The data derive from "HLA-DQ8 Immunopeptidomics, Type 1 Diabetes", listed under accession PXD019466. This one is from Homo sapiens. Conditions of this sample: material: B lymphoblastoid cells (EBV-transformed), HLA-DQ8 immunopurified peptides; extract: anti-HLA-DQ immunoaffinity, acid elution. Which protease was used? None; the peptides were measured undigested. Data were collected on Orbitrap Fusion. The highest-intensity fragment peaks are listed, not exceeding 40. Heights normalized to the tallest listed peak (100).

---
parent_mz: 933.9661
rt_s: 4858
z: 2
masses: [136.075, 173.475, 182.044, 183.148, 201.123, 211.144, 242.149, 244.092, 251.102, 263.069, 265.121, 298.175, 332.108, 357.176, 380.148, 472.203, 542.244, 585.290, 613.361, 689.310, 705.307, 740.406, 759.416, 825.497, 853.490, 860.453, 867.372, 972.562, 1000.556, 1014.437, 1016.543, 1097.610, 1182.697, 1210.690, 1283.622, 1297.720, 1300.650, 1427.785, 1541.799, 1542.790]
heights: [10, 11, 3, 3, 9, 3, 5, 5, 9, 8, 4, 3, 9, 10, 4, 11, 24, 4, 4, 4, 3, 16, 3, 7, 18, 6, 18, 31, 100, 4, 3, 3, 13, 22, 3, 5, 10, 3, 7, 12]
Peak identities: y8 at 867.372; y9 at 1014.437; y11 at 1283.622; b2 at 242.149; b3 at 357.176; b6 at 740.406; b7 at 853.490; b8 at 1000.556; b9 at 1097.610; b10 at 1210.690; b11 at 1297.720; b13 at 1541.799; a7 at 825.497; a8 at 972.562; a10 at 1182.697; int. PL-CO at 183.148; int. LS at 201.123; int. PL at 211.144; int. QD at 244.092; int. YS at 251.102; int. PLS at 298.175; int. SED at 332.108; int. PLSED at 542.244; int. PLSEDY at 705.307; immonium Y at 136.075; b13 isotope at 1542.790
Proposed peptides:
1) IQDLNRIFPLSEDYSG | 0.99
Modifications: none
Molecular formula: C83H127N21O28
Backbone bonds with an ion: 10 of 15
Protein's organism: Homo sapiens
Neutral mass: 1865.918 Da
Order not fixed by the main ion series: I1-Q2, L4-N5, E12-D13, Y14-G16